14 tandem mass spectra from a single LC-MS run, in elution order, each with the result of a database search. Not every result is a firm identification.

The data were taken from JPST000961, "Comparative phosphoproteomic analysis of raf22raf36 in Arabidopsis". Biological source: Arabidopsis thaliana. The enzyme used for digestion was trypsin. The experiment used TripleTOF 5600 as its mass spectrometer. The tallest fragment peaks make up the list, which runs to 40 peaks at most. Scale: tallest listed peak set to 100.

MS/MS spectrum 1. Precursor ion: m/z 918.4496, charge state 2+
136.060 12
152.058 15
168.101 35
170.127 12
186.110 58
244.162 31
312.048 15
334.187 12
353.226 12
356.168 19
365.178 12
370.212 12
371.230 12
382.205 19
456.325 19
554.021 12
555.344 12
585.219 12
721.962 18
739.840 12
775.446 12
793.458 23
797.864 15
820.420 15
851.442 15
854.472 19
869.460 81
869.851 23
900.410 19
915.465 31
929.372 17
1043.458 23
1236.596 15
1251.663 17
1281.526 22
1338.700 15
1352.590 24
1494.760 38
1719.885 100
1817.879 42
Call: KLEIATHNSGSLSSS(ph)PK
Conf.: fairly confident
Next best: KLEIATHNSGSLSS(ph)SPK, doubtful
Modified residues: phosphorylation on S15 | Theoretical neutral mass: 1834.8826 Da
Fragment matches (top candidate):
136.060 12 ?
152.058 15 ?
168.101 35 ?
170.127 12 ?
186.110 58 ?
244.162 31 y(2)
312.048 15 ?
334.187 12 ?
353.226 12 ?
356.168 19 ?
365.178 12 ?
370.212 12 ?
371.230 12 b(3)
382.205 19 ?
456.325 19 ?
554.021 12 ?
555.344 12 b(5)
585.219 12 y(5)
721.962 18 ?
739.840 12 ?
775.446 12 b(7)-H2O
793.458 23 b(7)
797.864 15 y(15)++
820.420 15 ?
851.442 15 ?
854.472 19 ?
869.460 81 p-H3PO4++
869.851 23 ?
900.410 19 ?
915.465 31 ?
929.372 17 ?
1043.458 23 y(10)
1236.596 15 ?
1251.663 17 b(12)
1281.526 22 y(12)
1338.700 15 b(13)
1352.590 24 y(13)
1494.760 38 b(15)-H3PO4
1719.885 100 ?
1817.879 42 ?

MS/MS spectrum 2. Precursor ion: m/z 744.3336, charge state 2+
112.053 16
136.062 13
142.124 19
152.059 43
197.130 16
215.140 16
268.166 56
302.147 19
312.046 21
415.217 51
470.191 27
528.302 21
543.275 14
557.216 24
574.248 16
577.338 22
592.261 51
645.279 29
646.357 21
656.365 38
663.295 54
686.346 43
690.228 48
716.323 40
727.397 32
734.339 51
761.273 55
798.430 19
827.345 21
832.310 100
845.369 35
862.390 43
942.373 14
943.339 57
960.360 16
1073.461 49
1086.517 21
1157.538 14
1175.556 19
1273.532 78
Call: ITAELQAASSSDS(ph)K
Conf.: leaning
Next best: ITAELQAASSS(ph)DSK, doubtful
Fragment matches (top candidate):
112.053 16 ?
136.062 13 ?
142.124 19 ?
152.059 43 ?
197.130 16 b(2)-H2O
215.140 16 b(2)
268.166 56 b(3)-H2O
302.147 19 ?
312.046 21 ?
415.217 51 b(4)
470.191 27 ?
528.302 21 b(5)
543.275 14 ?
557.216 24 ?
574.248 16 ?
577.338 22 ?
592.261 51 y(6)-H3PO4
645.279 29 ?
646.357 21 ?
656.365 38 b(6)
663.295 54 y(7)-H3PO4
686.346 43 ?
690.228 48 y(6)
716.323 40 ?
727.397 32 b(7)
734.339 51 y(8)-H3PO4
761.273 55 y(7)
798.430 19 b(8)
827.345 21 ?
832.310 100 y(8)
845.369 35 ?
862.390 43 y(9)-H3PO4
942.373 14 y(9)-H2O
943.339 57 y(9)-NH3
960.360 16 y(9)
1073.461 49 y(10)
1086.517 21 ?
1157.538 14 b(12)-NH3
1175.556 19 y(12)-H3PO4
1273.532 78 y(12)

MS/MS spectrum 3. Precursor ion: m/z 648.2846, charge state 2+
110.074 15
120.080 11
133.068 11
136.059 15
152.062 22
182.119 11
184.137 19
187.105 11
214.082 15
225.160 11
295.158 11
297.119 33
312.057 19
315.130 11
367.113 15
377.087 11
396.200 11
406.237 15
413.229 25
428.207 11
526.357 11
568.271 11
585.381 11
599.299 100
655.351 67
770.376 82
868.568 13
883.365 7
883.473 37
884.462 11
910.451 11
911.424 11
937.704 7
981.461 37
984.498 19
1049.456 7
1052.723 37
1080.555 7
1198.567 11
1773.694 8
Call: SGS(ph)TLDLETHR
Conf.: leaning
Next best: S(ph)GSTLDLETHR, doubtful
Fragment matches (top candidate):
110.074 15 ?
120.080 11 ?
133.068 11 ?
136.059 15 ?
152.062 22 ?
182.119 11 ?
184.137 19 ?
187.105 11 ?
214.082 15 b(3)-H3PO4
225.160 11 ?
295.158 11 ?
297.119 33 ?
312.057 19 b(3)
315.130 11 b(4)-H3PO4
367.113 15 ?
377.087 11 ?
396.200 11 y(3)-NH3
406.237 15 ?
413.229 25 y(3)
428.207 11 b(5)-H3PO4
526.357 11 ?
568.271 11 ?
585.381 11 ?
599.299 100 p-H3PO4++
655.351 67 y(5)
770.376 82 y(6)
868.568 13 ?
883.365 7 ?
883.473 37 y(7)
884.462 11 ?
910.451 11 ?
911.424 11 ?
937.704 7 ?
981.461 37 ?
984.498 19 y(8)
1049.456 7 ?
1052.723 37 ?
1080.555 7 ?
1198.567 11 ?
1773.694 8 ?

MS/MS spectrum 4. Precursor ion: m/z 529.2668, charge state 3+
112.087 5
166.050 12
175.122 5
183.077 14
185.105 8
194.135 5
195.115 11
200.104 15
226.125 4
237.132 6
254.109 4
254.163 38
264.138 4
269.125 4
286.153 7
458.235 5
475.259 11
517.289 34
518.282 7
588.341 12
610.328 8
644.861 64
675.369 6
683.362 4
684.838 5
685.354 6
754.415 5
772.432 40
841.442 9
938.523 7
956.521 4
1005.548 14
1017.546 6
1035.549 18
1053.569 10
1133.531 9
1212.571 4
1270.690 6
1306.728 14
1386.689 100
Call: AQPRPPS(ph)PSLTAQR
Conf.: confident
Next best: -
Modified residues: phosphorylation on S7 | Theoretical neutral mass: 1584.7774 Da
Fragment matches:
112.087 5 imm. R-NH3
166.050 12 ?
175.122 5 ?
183.077 14 b(2)-NH3
185.105 8 ?
194.135 5 ?
195.115 11 ?
200.104 15 b(2)
226.125 4 ?
237.132 6 ?
254.109 4 ?
254.163 38 ?
264.138 4 ?
269.125 4 ?
286.153 7 y(2)-NH3
458.235 5 y(4)-NH3
475.259 11 y(4)
517.289 34 ?
518.282 7 y(10)-H3PO4++
588.341 12 y(5)
610.328 8 ?
644.861 64 y(12)-H3PO4++
675.369 6 y(6)
683.362 4 ?
684.838 5 y(12)-H2O++
685.354 6 ?
754.415 5 y(7)-H2O
772.432 40 y(7)
841.442 9 y(8)-H3PO4
938.523 7 y(9)-H3PO4
956.521 4 ?
1005.548 14 ?
1017.546 6 ?
1035.549 18 y(10)-H3PO4
1053.569 10 ?
1133.531 9 y(10)
1212.571 4 b(11)
1270.690 6 ?
1306.728 14 ?
1386.689 100 y(12)

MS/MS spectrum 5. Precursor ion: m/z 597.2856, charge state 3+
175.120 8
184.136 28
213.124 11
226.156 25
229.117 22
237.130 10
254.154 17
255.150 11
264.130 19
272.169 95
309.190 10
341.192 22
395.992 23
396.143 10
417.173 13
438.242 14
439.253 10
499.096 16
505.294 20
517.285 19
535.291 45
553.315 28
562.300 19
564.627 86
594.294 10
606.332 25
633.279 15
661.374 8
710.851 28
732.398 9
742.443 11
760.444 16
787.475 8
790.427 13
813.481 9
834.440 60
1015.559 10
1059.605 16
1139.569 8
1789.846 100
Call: LDAPRPTT(ph)PKPPS(ph)PR
Conf.: fairly confident
Next best: LDAPRPT(ph)TPKPPS(ph)PR, doubtful
Modified residues: phosphorylation on T8 and phosphorylation on S13 | Theoretical neutral mass: 1788.8325 Da
Fragment matches (top candidate):
175.120 8 y(1)
184.136 28 ?
213.124 11 ?
226.156 25 internal PK
229.117 22 b(2)
237.130 10 ?
254.154 17 ?
255.150 11 y(2)-NH3
264.130 19 ?
272.169 95 y(2)
309.190 10 ?
341.192 22 y(3)-H3PO4
395.992 23 ?
396.143 10 ?
417.173 13 ?
438.242 14 y(4)-H3PO4
439.253 10 ?
499.096 16 ?
505.294 20 ?
517.285 19 ?
535.291 45 b(5)-H2O
553.315 28 b(5)
562.300 19 ?
564.627 86 p-H3PO4+++
594.294 10 ?
606.332 25 ?
633.279 15 y(5)
661.374 8 ?
710.851 28 b(13)-H3PO4++
732.398 9 y(13)-H3PO4++
742.443 11 ?
760.444 16 y(7)-H3PO4
787.475 8 ?
790.427 13 ?
813.481 9 ?
834.440 60 b(8)-H3PO4
1015.559 10 ?
1059.605 16 b(10)-H3PO4
1139.569 8 b(10)-H2O
1789.846 100 p

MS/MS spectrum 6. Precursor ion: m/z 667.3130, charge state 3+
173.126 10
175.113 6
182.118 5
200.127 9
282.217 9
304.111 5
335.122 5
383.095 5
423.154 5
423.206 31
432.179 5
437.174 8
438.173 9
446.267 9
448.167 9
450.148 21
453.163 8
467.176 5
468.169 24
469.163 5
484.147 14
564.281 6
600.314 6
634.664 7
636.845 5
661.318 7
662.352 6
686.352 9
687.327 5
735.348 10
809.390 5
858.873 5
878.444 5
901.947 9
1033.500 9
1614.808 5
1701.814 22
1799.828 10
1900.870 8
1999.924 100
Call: VTSNEVTRHS(ph)FSESALR
Conf.: leaning
Next best: VTSNEVT(ph)RHSFSESALR, doubtful
Fragment matches (top candidate):
173.126 10 a(2)
175.113 6 ?
182.118 5 ?
200.127 9 ?
282.217 9 ?
304.111 5 ?
335.122 5 ?
383.095 5 ?
423.154 5 ?
423.206 31 ?
432.179 5 internal TSNE
437.174 8 ?
438.173 9 ?
446.267 9 y(4)
448.167 9 ?
450.148 21 ?
453.163 8 ?
467.176 5 ?
468.169 24 ?
469.163 5 ?
484.147 14 ?
564.281 6 ?
600.314 6 ?
634.664 7 p-H3PO4+++
636.845 5 ?
661.318 7 p-H2O+++
662.352 6 y(6)
686.352 9 y(12)-H3PO4++
687.327 5 ?
735.348 10 y(12)++
809.390 5 ?
858.873 5 ?
878.444 5 y(8)-H3PO4
901.947 9 y(16)-H3PO4++
1033.500 9 ?
1614.808 5 y(14)-H3PO4
1701.814 22 y(15)-H3PO4
1799.828 10 y(15)
1900.870 8 y(16)
1999.924 100 ?

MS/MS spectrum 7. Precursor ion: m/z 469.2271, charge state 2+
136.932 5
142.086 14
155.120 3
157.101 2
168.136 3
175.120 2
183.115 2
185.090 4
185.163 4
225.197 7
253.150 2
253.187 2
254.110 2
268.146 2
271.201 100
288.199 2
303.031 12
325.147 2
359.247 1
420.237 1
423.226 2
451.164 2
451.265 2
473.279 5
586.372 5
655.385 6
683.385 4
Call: SPS(ph)LNALR
Conf.: tentative
Next best: S(ph)PSLNALR, doubtful
Fragment matches (top candidate):
136.932 5 ?
142.086 14 ?
155.120 3 ?
157.101 2 ?
168.136 3 ?
175.120 2 y(1)
183.115 2 ?
185.090 4 b(2)
185.163 4 ?
225.197 7 ?
253.150 2 ?
253.187 2 ?
254.110 2 b(3)-H3PO4
268.146 2 ?
271.201 100 ?
288.199 2 y(2)
303.031 12 ?
325.147 2 ?
359.247 1 y(3)
420.237 1 p-H3PO4++
423.226 2 ?
451.164 2 ?
451.265 2 ?
473.279 5 y(4)
586.372 5 y(5)
655.385 6 y(6)-H3PO4
683.385 4 ?

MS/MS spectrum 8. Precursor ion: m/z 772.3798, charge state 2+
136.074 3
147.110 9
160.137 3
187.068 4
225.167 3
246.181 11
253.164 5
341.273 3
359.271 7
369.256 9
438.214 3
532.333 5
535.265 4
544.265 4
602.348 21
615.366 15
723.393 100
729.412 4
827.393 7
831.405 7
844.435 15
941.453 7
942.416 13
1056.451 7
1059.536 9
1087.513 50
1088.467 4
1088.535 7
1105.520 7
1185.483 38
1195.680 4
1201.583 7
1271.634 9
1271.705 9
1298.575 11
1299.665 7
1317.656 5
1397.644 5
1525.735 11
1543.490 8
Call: RLVYT(ph)NDGGEIVK
Conf.: confident
Next best: -
Modified residues: phosphorylation on T5 | Theoretical neutral mass: 1542.7443 Da
Fragment matches:
136.074 3 imm. Y
147.110 9 y(1)
160.137 3 ?
187.068 4 ?
225.167 3 ?
246.181 11 y(2)
253.164 5 b(2)-NH3
341.273 3 ?
359.271 7 y(3)
369.256 9 b(3)
438.214 3 ?
532.333 5 b(4)
535.265 4 ?
544.265 4 b(10)-H3PO4++
602.348 21 y(6)
615.366 15 b(5)-H3PO4
723.393 100 p-H3PO4++
729.412 4 b(6)-H3PO4
827.393 7 b(6)
831.405 7 y(8)
844.435 15 b(7)-H3PO4
941.453 7 ?
942.416 13 b(7)
1056.451 7 b(9)
1059.536 9 ?
1087.513 50 b(10)-H3PO4
1088.467 4 ?
1088.535 7 ?
1105.520 7 ?
1185.483 38 b(10)
1195.680 4 ?
1201.583 7 ?
1271.634 9 ?
1271.705 9 ?
1298.575 11 b(11)
1299.665 7 b(12)-H3PO4
1317.656 5 ?
1397.644 5 b(12)
1525.735 11 ?
1543.490 8 ?

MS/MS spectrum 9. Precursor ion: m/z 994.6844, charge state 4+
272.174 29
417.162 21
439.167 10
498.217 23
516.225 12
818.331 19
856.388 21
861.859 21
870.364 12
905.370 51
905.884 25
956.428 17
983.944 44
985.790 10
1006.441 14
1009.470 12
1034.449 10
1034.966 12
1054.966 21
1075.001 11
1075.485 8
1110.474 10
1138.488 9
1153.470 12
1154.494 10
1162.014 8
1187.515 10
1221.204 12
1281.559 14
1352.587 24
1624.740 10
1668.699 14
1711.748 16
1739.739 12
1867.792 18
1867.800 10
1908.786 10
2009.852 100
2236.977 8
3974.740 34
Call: DAETVNQTSHPTEEEAQVTVSSNADVEDSHETVS(ph)PR
Conf.: fairly confident
Next best: -
Modified residues: phosphorylation on S34 | Theoretical neutral mass: 3974.6927 Da
Fragment matches:
272.174 29 y(2)
417.162 21 b(4)
439.167 10 y(3)
498.217 23 b(5)-H2O
516.225 12 b(5)
818.331 19 y(14)++
856.388 21 y(16)-H3PO4++
861.859 21 y(15)++
870.364 12 b(16)++
905.370 51 y(7)
905.884 25 ?
956.428 17 y(18)-H3PO4++
983.944 44 b(18)++
985.790 10 ?
1006.441 14 ?
1009.470 12 y(9)-H3PO4
1034.449 10 b(19)++
1034.966 12 ?
1054.966 21 y(19)++
1075.001 11 b(20)-H2O++
1075.485 8 b(20)-NH3++
1110.474 10 y(20)-NH3++
1138.488 9 ?
1153.470 12 ?
1154.494 10 y(21)++
1162.014 8 b(22)-H2O++
1187.515 10 ?
1221.204 12 ?
1281.559 14 b(12)
1352.587 24 y(12)-H3PO4
1624.740 10 y(15)-H3PO4
1668.699 14 b(15)
1711.748 16 y(16)-H3PO4
1739.739 12 b(16)
1867.792 18 b(17)
1867.800 10 ?
1908.786 10 y(17)
2009.852 100 y(18)
2236.977 8 y(20)
3974.740 34 ?

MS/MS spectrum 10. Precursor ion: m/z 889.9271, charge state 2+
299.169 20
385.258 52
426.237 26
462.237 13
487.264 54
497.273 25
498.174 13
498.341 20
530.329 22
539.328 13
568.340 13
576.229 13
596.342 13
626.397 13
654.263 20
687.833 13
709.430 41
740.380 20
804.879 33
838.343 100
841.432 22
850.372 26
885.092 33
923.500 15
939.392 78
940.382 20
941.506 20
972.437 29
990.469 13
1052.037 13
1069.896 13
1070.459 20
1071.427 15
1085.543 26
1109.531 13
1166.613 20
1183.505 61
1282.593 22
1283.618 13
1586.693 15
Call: VAPTQVLMTPSS(ph)PQSR
Conf.: fairly confident
Next best: -
Modified residues: phosphorylation on S12 | Theoretical neutral mass: 1777.8434 Da
Fragment matches:
299.169 20 ?
385.258 52 ?
426.237 26 internal PTQV
462.237 13 ?
487.264 54 y(4)
497.273 25 b(5)
498.174 13 ?
498.341 20 ?
530.329 22 ?
539.328 13 ?
568.340 13 ?
576.229 13 ?
596.342 13 b(6)
626.397 13 ?
654.263 20 y(5)
687.833 13 ?
709.430 41 b(7)
740.380 20 y(7)-H3PO4
804.879 33 y(14)++
838.343 100 y(7)
841.432 22 y(8)-H3PO4
850.372 26 ?
885.092 33 ?
923.500 15 b(9)-H2O
939.392 78 y(8)
940.382 20 ?
941.506 20 b(9)
972.437 29 ?
990.469 13 ?
1052.037 13 ?
1069.896 13 ?
1070.459 20 ?
1071.427 15 ?
1085.543 26 y(10)-H3PO4
1109.531 13 ?
1166.613 20 ?
1183.505 61 y(10)
1282.593 22 y(11)
1283.618 13 ?
1586.693 15 ?

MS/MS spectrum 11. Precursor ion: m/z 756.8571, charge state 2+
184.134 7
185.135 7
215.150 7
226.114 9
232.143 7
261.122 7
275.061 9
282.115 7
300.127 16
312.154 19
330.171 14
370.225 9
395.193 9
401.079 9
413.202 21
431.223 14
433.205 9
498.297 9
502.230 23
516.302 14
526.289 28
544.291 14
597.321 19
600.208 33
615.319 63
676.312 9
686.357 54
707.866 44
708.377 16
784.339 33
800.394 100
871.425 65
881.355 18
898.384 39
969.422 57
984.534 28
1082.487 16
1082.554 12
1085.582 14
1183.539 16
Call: LSETLANALS(ph)SNGR
Conf.: tentative
Next best: LSETLANALSS(ph)NGR, tentative
Fragment matches (top candidate):
184.134 7 ?
185.135 7 ?
215.150 7 ?
226.114 9 ?
232.143 7 y(2)
261.122 7 ?
275.061 9 ?
282.115 7 ?
300.127 16 ?
312.154 19 b(3)-H2O
330.171 14 b(3)
370.225 9 ?
395.193 9 ?
401.079 9 ?
413.202 21 b(4)-H2O
431.223 14 b(4)
433.205 9 ?
498.297 9 ?
502.230 23 y(5)-H3PO4
516.302 14 ?
526.289 28 b(5)-H2O
544.291 14 b(5)
597.321 19 b(6)-H2O
600.208 33 y(5)
615.319 63 y(6)-H3PO4
676.312 9 ?
686.357 54 y(7)-H3PO4
707.866 44 p-H3PO4++
708.377 16 ?
784.339 33 y(7)
800.394 100 y(8)-H3PO4
871.425 65 y(9)-H3PO4
881.355 18 y(8)-NH3
898.384 39 y(8)
969.422 57 y(9)
984.534 28 y(10)-H3PO4
1082.487 16 y(10)
1082.554 12 ?
1085.582 14 y(11)-H3PO4
1183.539 16 y(11)

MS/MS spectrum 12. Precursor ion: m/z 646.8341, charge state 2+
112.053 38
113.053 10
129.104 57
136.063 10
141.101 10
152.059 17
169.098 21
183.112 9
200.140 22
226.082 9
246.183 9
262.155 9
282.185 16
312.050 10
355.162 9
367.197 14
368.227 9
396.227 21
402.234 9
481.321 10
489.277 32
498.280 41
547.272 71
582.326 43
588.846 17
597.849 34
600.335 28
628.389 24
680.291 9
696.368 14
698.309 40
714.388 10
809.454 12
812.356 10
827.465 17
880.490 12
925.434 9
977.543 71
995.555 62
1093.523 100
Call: AKPALNPTSS(ph)VK
Conf.: fairly confident
Next best: AKPALNPTS(ph)SVK, doubtful
Modified residues: phosphorylation on S10 | Theoretical neutral mass: 1291.6537 Da
Fragment matches (top candidate):
112.053 38 ?
113.053 10 ?
129.104 57 ?
136.063 10 ?
141.101 10 internal PA-CO
152.059 17 ?
169.098 21 internal PA
183.112 9 b(2)-NH3
200.140 22 b(2)
226.082 9 ?
246.183 9 y(2)
262.155 9 ?
282.185 16 ?
312.050 10 ?
355.162 9 ?
367.197 14 ?
368.227 9 b(4)
396.227 21 internal PALN
402.234 9 y(4)-H3PO4
481.321 10 b(5)
489.277 32 ?
498.280 41 y(10)-H3PO4++
547.272 71 y(10)++
582.326 43 ?
588.846 17 ?
597.849 34 p-H3PO4++
600.335 28 y(6)-H3PO4
628.389 24 ?
680.291 9 y(6)-H2O
696.368 14 ?
698.309 40 y(6)
714.388 10 y(7)-H3PO4
809.454 12 ?
812.356 10 y(7)
827.465 17 y(8)-H3PO4
880.490 12 b(9)
925.434 9 y(8)
977.543 71 ?
995.555 62 y(10)-H3PO4
1093.523 100 y(10)

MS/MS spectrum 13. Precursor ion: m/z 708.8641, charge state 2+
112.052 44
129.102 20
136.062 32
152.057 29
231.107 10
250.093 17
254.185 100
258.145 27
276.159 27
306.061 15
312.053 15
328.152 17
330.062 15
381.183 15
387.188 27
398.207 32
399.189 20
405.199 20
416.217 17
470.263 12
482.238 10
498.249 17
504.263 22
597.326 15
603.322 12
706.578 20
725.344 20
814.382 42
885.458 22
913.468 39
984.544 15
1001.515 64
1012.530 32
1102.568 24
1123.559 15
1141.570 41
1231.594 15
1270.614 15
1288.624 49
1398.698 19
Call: KGETPETAVVEEK
Conf.: confident
Next best: -
Modified residues: none | Theoretical neutral mass: 1415.7144 Da
Fragment matches:
112.052 44 ?
129.102 20 y(1)-H2O
136.062 32 ?
152.057 29 ?
231.107 10 ?
250.093 17 ?
254.185 100 ?
258.145 27 y(2)-H2O
276.159 27 y(2)
306.061 15 ?
312.053 15 ?
328.152 17 internal ETP
330.062 15 ?
381.183 15 ?
387.188 27 y(3)-H2O
398.207 32 b(4)-H2O
399.189 20 b(4)-NH3
405.199 20 y(3)
416.217 17 b(4)
470.263 12 ?
482.238 10 ?
498.249 17 b(10)-NH3++
504.263 22 y(4)
597.326 15 internal PETAVV
603.322 12 ?
706.578 20 ?
725.344 20 b(7)-H2O
814.382 42 b(8)
885.458 22 ?
913.468 39 b(9)
984.544 15 ?
1001.515 64 y(9)
1012.530 32 b(10)
1102.568 24 y(10)
1123.559 15 b(11)-H2O
1141.570 41 b(11)
1231.594 15 y(11)
1270.614 15 b(12)
1288.624 49 y(12)
1398.698 19 ?

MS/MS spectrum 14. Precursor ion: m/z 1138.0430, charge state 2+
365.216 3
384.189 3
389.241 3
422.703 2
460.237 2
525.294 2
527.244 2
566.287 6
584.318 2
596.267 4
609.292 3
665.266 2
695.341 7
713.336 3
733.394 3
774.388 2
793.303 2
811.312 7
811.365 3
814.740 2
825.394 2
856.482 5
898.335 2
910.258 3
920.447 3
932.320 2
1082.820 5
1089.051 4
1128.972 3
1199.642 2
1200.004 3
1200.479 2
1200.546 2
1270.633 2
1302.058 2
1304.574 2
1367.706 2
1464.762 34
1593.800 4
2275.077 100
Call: VSSQS(ph)IEPPAVEDPQIELEK
Conf.: doubtful
Next best: VS(ph)SQSIEPPAVEDPQIELEK, doubtful; VSS(ph)QSIEPPAVEDPQIELEK, doubtful
Fragment matches (top candidate):
365.216 3 internal PPAV
384.189 3 b(4)-H2O
389.241 3 y(3)
422.703 2 ?
460.237 2 ?
525.294 2 ?
527.244 2 ?
566.287 6 ?
584.318 2 ?
596.267 4 ?
609.292 3 internal PPAVED
665.266 2 b(6)-NH3
695.341 7 ?
713.336 3 b(7)-H3PO4
733.394 3 ?
774.388 2 ?
793.303 2 b(7)-H2O
811.312 7 b(7)
811.365 3 ?
814.740 2 ?
825.394 2 ?
856.482 5 y(7)
898.335 2 ?
910.258 3 ?
920.447 3 ?
932.320 2 ?
1082.820 5 ?
1089.051 4 p-H3PO4++
1128.972 3 ?
1199.642 2 ?
1200.004 3 ?
1200.479 2 ?
1200.546 2 ?
1270.633 2 y(11)
1302.058 2 ?
1304.574 2 b(12)
1367.706 2 y(12)
1464.762 34 y(13)
1593.800 4 y(14)
2275.077 100 p